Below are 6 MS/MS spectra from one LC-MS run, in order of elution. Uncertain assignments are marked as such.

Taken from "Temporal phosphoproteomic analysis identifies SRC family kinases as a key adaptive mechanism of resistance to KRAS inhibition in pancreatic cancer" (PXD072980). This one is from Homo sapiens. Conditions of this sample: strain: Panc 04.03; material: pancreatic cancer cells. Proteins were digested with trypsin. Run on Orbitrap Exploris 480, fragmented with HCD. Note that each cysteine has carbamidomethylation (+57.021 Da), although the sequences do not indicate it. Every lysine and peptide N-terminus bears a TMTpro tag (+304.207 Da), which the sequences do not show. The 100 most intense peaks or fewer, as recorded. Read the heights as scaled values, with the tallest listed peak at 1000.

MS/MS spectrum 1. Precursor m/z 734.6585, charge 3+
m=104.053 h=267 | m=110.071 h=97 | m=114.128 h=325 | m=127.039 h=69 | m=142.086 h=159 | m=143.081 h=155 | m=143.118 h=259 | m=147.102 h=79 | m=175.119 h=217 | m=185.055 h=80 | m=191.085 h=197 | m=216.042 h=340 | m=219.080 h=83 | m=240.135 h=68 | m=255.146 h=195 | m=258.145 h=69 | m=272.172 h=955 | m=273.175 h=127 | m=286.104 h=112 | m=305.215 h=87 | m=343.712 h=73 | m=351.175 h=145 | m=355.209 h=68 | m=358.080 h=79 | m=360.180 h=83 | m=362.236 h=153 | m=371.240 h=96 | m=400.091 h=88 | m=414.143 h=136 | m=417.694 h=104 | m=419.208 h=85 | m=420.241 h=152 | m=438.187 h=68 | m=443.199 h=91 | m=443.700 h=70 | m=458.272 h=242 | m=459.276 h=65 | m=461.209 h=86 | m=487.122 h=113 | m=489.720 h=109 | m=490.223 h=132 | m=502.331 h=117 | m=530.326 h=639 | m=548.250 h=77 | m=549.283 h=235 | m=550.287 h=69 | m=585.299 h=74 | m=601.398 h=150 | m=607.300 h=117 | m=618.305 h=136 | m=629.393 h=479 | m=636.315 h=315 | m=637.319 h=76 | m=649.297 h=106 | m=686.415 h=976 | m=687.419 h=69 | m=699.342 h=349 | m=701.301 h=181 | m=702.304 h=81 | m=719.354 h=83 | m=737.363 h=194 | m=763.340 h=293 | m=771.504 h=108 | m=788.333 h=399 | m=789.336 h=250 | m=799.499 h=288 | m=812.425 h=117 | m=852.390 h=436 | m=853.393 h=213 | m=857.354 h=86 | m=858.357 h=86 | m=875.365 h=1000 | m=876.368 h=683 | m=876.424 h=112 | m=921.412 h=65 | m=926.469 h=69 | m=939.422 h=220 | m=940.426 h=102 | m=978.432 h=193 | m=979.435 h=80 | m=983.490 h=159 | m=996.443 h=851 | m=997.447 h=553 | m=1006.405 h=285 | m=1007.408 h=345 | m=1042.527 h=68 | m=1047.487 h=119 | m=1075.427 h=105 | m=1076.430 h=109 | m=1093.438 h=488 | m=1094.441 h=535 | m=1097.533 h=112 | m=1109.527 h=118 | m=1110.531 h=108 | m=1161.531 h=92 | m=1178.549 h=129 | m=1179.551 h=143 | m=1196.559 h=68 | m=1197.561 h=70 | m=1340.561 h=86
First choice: DESTDSGLSMSSY(ph)SVPR [0.99]
Modified residues: phosphorylation on Y13 | Formula: C81[13C]7H142N21[15N]2O38PS | Residues the ladder does not order: none
Peaks accounted for: y7 875.365 | y2 272.172 | b7 996.443 | y7 iso1 876.368 | b7 iso1 997.447 | y9 iso1 1094.441 | y9 1093.438 | b5 852.390 | y6 788.333 | y8 iso1 1007.408 | imm(Y(ph)) 216.042 | b3 636.315 | y8 1006.405 | imm(M) 104.053 | y6 iso1 789.336 | y4 458.272 | b2 549.283 | b6 939.422 | y1 175.119 | b5 iso1 853.393 | int. SM-CO 191.085 | y2-NH3 255.146 | b4 737.363 | b7-H2O 978.432 | y5 701.301 | b1 420.241 | b9-H2O iso1 1179.551 | b3-H2O 618.305 | b9-H2O 1178.549 | y2 iso1 273.175 | b8 1109.527 | y9-H2O iso1 1076.430 | b8 iso1 1110.531 | y9-H2O 1075.427 | b6 iso1 940.426 | y3 371.240 | whole tag 305.215 | y7-H2O iso1 858.357 | y7-H2O 857.354 | b4-H2O 719.354 | int. SM 219.080 | y5 iso1 702.304 | b7-H2O iso1 979.435 | b3 iso1 637.319 | b9 iso1 1197.561 | b2 iso1 550.287 | int. SGL 258.145 | y7²⁺ 438.187 | int. SGL-H2O 240.135 | b9 1196.559 | b6-H2O 921.412 | y4 iso1 459.276

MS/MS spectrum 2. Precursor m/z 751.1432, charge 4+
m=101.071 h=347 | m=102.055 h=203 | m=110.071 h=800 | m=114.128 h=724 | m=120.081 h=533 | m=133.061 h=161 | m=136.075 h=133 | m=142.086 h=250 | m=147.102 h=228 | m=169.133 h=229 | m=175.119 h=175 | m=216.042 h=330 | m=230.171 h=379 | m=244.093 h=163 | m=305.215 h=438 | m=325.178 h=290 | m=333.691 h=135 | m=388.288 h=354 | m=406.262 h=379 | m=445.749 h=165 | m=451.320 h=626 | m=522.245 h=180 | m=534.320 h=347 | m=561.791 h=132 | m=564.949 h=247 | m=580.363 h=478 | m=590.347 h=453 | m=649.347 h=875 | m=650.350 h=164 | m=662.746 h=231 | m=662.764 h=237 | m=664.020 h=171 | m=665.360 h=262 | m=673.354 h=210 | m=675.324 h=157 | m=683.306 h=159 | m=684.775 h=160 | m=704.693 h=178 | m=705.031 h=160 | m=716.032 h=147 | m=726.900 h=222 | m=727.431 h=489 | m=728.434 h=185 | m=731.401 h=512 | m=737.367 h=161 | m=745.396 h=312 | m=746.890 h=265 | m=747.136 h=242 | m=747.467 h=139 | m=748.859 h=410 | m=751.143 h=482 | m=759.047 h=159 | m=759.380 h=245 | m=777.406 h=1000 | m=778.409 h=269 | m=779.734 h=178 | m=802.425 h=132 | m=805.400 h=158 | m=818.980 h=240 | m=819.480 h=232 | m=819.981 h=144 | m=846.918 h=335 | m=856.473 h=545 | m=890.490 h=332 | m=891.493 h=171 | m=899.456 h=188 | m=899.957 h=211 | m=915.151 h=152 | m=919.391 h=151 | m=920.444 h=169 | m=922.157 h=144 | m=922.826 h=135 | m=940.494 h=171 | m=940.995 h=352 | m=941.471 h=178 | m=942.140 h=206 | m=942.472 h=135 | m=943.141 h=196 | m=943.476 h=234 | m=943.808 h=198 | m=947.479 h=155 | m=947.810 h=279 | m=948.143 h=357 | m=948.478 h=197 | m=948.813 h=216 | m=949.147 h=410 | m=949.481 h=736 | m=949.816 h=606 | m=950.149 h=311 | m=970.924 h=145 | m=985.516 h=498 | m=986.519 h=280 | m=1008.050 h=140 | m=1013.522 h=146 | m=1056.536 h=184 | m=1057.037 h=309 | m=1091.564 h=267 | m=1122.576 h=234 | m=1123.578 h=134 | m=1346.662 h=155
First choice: TQDQISNIKY(ph)HEEFEK [0.99]
Modified residues: phosphorylation on Y10 | Formula: C112[13C]21H209N26[15N]6O43P | Residues the ladder does not order: S6-N7
Peaks accounted for: b4 777.406 | b3 649.347 | imm(H) 110.071 | y1 451.320 | y4 856.473 | imm(F) 120.081 | y5 985.516 | y3 727.431 | prec⁴⁺ 751.143 | y2 580.363 | whole tag 305.215 | b1 406.262 | b10²⁺ iso1 940.995 | b2 534.320 | imm(Q) 101.071 | b5 890.490 | imm(Y(ph)) 216.042 | y11²⁺ iso1 1057.037 | y5 iso1 986.519 | b4 iso1 778.409 | b7 1091.564 | prec-NH3⁴⁺ 746.890 | b13³⁺ iso1 759.380 | prec-NH3⁴⁺ iso1 747.136 | b9²⁺ 818.980 | y6 1122.576 | b9²⁺ iso1 819.480 | y8²⁺ iso1 899.957 | imm(E) 102.055 | y8²⁺ 899.456 | y3 iso1 728.434 | y11²⁺ 1056.536 | y11³⁺ 704.693 | b5 iso1 891.493 | b10²⁺ 940.494 | b3 iso1 650.350 | y11³⁺ iso1 705.031 | y7²⁺ 683.306 | b13³⁺ 759.047 | y9-NH3²⁺ 947.479 | b12³⁺ 716.032 | b9²⁺ iso2 819.981 | int. SNIK 747.467 | y6 iso1 1123.578 | imm(Y) 136.075 | y6²⁺ 561.791

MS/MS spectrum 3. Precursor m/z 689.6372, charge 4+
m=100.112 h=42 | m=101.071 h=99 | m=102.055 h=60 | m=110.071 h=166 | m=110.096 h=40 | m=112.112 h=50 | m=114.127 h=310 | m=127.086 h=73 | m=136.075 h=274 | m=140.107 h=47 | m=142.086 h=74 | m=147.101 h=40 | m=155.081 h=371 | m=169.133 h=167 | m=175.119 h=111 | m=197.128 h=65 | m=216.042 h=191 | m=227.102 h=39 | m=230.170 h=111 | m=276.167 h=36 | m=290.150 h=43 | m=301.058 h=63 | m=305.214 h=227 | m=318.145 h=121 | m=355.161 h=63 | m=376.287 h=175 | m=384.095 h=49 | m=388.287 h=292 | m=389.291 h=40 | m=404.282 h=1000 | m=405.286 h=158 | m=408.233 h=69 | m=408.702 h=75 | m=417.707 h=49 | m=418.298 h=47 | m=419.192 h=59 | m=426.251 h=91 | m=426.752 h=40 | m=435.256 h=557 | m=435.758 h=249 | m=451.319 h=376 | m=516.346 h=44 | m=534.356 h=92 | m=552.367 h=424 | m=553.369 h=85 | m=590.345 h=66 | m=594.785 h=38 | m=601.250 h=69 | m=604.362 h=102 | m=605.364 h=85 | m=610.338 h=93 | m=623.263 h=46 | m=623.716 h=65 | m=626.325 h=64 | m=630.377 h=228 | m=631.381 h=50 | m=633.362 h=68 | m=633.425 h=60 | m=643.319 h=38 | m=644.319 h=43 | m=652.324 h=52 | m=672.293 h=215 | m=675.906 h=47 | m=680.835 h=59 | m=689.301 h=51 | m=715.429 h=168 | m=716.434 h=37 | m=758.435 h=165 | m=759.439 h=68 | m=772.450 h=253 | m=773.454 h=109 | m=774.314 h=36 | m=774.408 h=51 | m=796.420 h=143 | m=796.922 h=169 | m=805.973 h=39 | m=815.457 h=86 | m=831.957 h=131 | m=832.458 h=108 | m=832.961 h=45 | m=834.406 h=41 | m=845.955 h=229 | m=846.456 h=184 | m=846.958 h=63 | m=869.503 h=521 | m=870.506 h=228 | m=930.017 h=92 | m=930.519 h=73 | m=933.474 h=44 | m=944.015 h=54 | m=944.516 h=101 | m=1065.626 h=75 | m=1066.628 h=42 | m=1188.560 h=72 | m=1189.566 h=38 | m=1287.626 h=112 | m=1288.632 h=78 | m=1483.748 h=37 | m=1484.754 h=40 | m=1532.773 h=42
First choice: VPEQGY(ph)TKVPVPGYTK [0.98]
Modified residues: phosphorylation on Y6 | Formula: C106[13C]21H203N22[15N]6O36P | Residues the ladder does not order: P2-E3, Y6-K8, P10-V11
Peaks accounted for: b1 404.282 | y5²⁺ 435.256 | y5 869.503 | y2 552.367 | y1 451.319 | int. PG 155.081 | imm(Y) 136.075 | y4 772.450 | y5²⁺ iso1 435.758 | b9²⁺ 845.955 | y5 iso1 870.506 | b3 630.377 | whole tag 305.214 | imm(Y(ph)) 216.042 | b9²⁺ iso1 846.456 | a1 376.287 | b8²⁺ iso1 796.922 | y3 715.429 | int. VP-CO 169.133 | b4 758.435 | b1 iso1 405.286 | b8²⁺ 796.420 | int. PGY 318.145 | y4 iso1 773.454 | b11²⁺ iso1 944.516 | imm(Q) 101.071 | y2-H2O 534.356 | y5-H2O²⁺ 426.251 | b5 815.457 | y2 iso1 553.369 | y7 1065.626 | int. PG-CO 127.086 | b4 iso1 759.439 | int. VP 197.128 | b9²⁺ iso2 846.958 | int. PEQ 355.161 | int. GY(ph) 301.058 | imm(E) 102.055 | int. TKV 633.425 | int. PGYT 419.192 | b11²⁺ 944.015 | b3 iso1 631.381 | y7 iso1 1066.628 | int. GY(ph)TK 834.406 | y5-H2O²⁺ iso1 426.752 | int. PE 227.102 | y3 iso1 716.434

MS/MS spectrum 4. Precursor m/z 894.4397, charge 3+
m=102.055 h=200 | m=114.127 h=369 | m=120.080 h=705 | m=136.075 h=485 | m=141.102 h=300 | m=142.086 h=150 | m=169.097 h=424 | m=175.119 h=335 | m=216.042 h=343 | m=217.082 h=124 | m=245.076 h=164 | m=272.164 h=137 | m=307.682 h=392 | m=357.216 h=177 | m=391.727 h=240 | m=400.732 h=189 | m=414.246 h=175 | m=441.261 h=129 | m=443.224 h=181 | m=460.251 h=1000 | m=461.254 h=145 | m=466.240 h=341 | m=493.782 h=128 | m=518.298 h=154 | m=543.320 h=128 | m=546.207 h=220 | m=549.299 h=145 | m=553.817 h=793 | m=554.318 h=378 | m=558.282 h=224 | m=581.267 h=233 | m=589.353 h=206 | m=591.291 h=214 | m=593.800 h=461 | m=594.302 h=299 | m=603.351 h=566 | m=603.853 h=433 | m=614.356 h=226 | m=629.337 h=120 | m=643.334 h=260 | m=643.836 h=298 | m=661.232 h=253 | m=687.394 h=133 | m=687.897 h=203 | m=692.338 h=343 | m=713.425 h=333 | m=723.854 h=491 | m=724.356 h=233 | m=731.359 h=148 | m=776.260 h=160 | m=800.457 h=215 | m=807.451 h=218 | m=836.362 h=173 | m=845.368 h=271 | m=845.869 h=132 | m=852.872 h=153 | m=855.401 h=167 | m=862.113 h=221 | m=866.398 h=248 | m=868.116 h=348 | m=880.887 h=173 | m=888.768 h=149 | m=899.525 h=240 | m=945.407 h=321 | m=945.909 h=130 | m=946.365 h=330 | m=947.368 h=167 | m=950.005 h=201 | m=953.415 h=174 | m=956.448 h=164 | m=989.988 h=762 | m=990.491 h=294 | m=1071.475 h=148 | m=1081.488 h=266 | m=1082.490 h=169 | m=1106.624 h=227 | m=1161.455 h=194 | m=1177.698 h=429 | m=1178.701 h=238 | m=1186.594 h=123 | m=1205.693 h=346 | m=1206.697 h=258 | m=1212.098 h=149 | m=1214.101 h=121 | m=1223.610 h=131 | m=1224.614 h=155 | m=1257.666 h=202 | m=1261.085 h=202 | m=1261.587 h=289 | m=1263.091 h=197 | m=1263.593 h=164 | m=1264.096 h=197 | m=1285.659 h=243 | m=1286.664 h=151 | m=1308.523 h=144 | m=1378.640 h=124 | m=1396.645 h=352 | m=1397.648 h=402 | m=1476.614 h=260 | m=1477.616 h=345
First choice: QRPYSVAVPAFSQGLDDY(ph)GAR [0.99]
Modified residues: phosphorylation on Y18 | Formula: C110[13C]7H179N30[15N]2O38P | Residues the ladder does not order: Q1-V6, P9-A10, S12-Q13, G14-L15, Y18-A20
Peaks accounted for: b5-NH3²⁺ 460.251 | b7²⁺ 553.817 | imm(F) 120.080 | b8²⁺ 603.351 | imm(Y) 136.075 | b8²⁺ iso1 603.853 | a8 1177.698 | b7²⁺ iso1 554.318 | b8 1205.693 | y13 iso1 1477.616 | imm(Y(ph)) 216.042 | y1 175.119 | y8 946.365 | y13 1476.614 | b8 iso1 1206.697 | y5 661.232 | a8 iso1 1178.701 | b7 1106.624 | y4 546.207 | b10²⁺ iso1 687.897 | y10 1161.455 | y8 iso1 947.368 | y6 776.260 | b6²⁺ 518.298 | prec-NH3³⁺ 888.768 | y11 1308.523 | b10²⁺ 687.394

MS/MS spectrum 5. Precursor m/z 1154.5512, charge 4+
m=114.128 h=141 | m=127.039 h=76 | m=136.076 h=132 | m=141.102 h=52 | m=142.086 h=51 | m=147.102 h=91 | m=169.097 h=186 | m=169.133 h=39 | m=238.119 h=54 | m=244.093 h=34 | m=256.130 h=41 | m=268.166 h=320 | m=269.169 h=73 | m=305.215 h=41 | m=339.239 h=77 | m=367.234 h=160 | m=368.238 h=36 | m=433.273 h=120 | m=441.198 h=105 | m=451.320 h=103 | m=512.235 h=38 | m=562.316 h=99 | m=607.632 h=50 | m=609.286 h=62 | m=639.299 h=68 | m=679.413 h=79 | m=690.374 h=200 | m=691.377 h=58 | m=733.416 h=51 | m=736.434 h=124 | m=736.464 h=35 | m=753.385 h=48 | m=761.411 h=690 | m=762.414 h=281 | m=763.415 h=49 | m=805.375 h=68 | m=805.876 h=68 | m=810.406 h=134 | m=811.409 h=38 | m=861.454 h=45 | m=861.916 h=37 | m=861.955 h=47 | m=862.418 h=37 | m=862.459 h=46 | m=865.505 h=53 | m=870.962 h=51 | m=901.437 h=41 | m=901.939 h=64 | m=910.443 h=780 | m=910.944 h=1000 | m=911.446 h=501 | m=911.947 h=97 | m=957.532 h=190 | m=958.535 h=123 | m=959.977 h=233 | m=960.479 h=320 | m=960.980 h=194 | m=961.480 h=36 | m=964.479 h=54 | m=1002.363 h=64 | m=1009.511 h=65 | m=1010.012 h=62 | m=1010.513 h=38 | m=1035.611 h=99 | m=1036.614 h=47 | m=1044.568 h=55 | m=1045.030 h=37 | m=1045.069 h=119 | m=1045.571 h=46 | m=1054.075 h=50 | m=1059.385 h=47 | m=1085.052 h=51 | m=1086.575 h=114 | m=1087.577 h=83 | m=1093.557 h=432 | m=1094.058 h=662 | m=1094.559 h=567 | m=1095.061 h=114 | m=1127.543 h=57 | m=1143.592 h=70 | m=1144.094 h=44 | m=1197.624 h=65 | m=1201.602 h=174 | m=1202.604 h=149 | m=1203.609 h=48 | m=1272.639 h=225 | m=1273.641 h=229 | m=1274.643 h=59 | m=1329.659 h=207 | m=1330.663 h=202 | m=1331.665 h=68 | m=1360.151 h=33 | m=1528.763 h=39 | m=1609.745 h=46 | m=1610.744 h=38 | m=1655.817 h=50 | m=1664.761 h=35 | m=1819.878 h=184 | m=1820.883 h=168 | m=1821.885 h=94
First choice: QEQAPVEDAGPTGANEDDSDVPAVVPLSEY(ph)DAVEREK [0.95]; alternatively QEQAPVEDAGPTGANEDDSDVPAVVPLS(ph)EYDAVEREK [0.05]
The site of the modification is ambiguous.
Modified residues: phosphorylation on Y30 | Formula: C181[13C]14H307N46[15N]4O76P | Residues the ladder does not order: P5-V6, P11-A14, N15-V21, S28-D31, A32-V33, R35-E36
Peaks accounted for under the best match: y12²⁺ iso1 910.944 | y12²⁺ 910.443 | b4 761.411 | y16²⁺ iso1 1094.058 | y16²⁺ iso2 1094.559 | y12²⁺ iso2 911.446 | y16²⁺ 1093.557 | y13²⁺ iso1 960.479 | int. APV 268.166 | b4 iso1 762.414 | y13²⁺ 959.977 | b9 iso1 1273.641 | b9 1272.639 | b10 1329.659 | b10 iso1 1330.663 | b3 690.374 | y13²⁺ iso2 960.980 | b6 957.532 | int. AP 169.097 | y12 1819.878 | b8 1201.602 | y12 iso1 1820.883 | int. VPAV 367.234 | b8 iso1 1202.604 | imm(Y) 136.076 | b6 iso1 958.535 | b1 433.273 | y16²⁺ iso3 1095.061 | b7 1086.575 | int. PVED 441.198 | y1 451.320 | b2 562.316 | y6 1035.611 | y12²⁺ iso3 911.947 | y12 iso2 1821.885 | b7 iso1 1087.577 | int. APV iso1 269.169 | y10²⁺ 805.375 | b10 iso2 1331.665 | y10²⁺ iso1 805.876 | y14²⁺ 1009.511 | y12-H2O²⁺ iso1 901.939 | y14²⁺ iso1 1010.012 | b9 iso2 1274.643 | b3 iso1 691.377 | int. GPT-H2O 238.119 | y4 865.505 | int. AP-CO 141.102 | a4 733.416 | y16-NH3²⁺ 1085.052 | b14 1655.817 | b4 iso2 763.415 | b8 iso2 1203.609 | y6 iso1 1036.614 | y10 1609.745 | y12-H2O²⁺ 901.437 | whole tag 305.215 | int. GPT 256.130 | int. PVEDA 512.235 | y10 iso1 1610.744 | y14²⁺ iso2 1010.513 | y15²⁺ 1045.030 | y11²⁺ iso1 862.418 | y11²⁺ 861.916 | int. VPAV iso1 368.238 | y13²⁺ iso3 961.480 | y3 736.464 | int. NE 244.093

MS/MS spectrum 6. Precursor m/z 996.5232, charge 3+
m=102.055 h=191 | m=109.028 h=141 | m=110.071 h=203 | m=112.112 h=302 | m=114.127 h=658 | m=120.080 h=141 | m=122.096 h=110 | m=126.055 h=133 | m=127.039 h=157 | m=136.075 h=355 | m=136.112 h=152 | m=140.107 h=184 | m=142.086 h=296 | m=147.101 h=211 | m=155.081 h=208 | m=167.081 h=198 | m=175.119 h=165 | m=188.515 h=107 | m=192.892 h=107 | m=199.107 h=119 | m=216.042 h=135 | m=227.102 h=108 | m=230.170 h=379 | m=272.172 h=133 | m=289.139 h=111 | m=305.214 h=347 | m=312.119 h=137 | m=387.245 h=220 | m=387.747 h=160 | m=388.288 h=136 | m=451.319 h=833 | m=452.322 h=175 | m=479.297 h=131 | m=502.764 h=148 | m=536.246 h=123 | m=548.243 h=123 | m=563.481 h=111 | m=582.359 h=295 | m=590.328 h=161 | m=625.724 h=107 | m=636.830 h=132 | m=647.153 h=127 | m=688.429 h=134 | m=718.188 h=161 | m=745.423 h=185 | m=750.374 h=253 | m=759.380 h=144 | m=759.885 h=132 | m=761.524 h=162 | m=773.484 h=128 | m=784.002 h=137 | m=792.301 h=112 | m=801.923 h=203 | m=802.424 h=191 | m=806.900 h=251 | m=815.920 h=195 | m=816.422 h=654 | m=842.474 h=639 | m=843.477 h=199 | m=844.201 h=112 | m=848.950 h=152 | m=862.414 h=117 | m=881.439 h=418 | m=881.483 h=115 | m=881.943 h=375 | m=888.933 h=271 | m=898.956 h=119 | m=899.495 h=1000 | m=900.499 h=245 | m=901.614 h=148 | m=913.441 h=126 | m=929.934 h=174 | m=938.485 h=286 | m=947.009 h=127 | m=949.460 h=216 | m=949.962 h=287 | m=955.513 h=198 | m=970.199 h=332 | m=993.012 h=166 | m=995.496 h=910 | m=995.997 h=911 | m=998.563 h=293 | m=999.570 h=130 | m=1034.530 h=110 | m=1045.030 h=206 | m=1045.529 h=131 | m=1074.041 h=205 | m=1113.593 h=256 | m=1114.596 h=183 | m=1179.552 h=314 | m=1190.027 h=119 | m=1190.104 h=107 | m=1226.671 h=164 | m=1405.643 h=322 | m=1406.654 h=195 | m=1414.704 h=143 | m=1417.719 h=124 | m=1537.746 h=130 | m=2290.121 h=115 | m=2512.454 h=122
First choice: Y(ph)YKETSGLMLDVGPYMK [0.50]; alternatively YY(ph)KETSGLMLDVGPYMK [0.45]
The site of the modification is ambiguous.
Peaks accounted for under the best match: y5 899.495 | y1 451.319 | y4 842.474 | b9²⁺ 881.439 | b9²⁺ iso1 881.943 | imm(Y) 136.075 | whole tag 305.214 | y2 582.359 | y6 998.563 | y7 1113.593 | b7-H2O²⁺ 750.374 | y5 iso1 900.499 | b12²⁺ 1045.030 | y4 iso1 843.477 | b8²⁺ 815.920 | imm(E) 102.055 | y3 745.423 | y7 iso1 1114.596 | y1 iso1 452.322 | y8 1226.671 | b7²⁺ 759.380 | imm(Y(ph)) 216.042 | b4²⁺ 636.830 | b7²⁺ iso1 759.885 | b12²⁺ iso1 1045.529 | y6 iso1 999.570 | b1 548.243